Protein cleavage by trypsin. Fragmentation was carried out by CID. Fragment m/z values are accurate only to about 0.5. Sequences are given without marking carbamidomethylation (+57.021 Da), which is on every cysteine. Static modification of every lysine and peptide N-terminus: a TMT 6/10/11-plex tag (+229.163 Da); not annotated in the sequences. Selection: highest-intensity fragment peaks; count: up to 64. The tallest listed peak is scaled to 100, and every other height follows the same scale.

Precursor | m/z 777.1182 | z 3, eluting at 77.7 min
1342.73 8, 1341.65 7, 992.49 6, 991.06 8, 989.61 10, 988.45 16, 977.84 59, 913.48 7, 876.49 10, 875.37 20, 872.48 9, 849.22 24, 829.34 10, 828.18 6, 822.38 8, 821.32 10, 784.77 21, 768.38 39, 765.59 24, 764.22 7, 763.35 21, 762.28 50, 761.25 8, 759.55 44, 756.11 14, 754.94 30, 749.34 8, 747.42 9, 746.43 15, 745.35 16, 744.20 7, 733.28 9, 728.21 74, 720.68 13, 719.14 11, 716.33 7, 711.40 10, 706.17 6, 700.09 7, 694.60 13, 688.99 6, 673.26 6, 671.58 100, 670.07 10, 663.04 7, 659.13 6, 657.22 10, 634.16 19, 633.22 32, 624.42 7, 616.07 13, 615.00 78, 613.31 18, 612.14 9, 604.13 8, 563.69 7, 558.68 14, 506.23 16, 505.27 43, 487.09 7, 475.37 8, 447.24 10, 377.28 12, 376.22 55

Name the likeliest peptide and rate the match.
ALSSAGGVENLILLEQEK
Est. probability: 99%
Also possible: -

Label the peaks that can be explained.
b12++ 671.58
b11++ 615.00
b13++ 728.21
b17++ 977.84
y1 376.22
y4 762.28
y2 505.27
y3 633.22
b15++ 849.22
b14++ 784.77
y4 iso1 763.35
y5 875.37
a7 or y4-NH3 745.35
y6 988.45
y2 iso1 506.23
b10++ 558.68
y1 iso1 377.28
y6 iso1 989.61
y5 iso1 876.49
b8 872.48
b6 716.33
y4-H2O 744.20
b12 1341.65
b5 659.13

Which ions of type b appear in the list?
b5, b6, b8, b10, b11, b12, b13, b14, b15 and b17.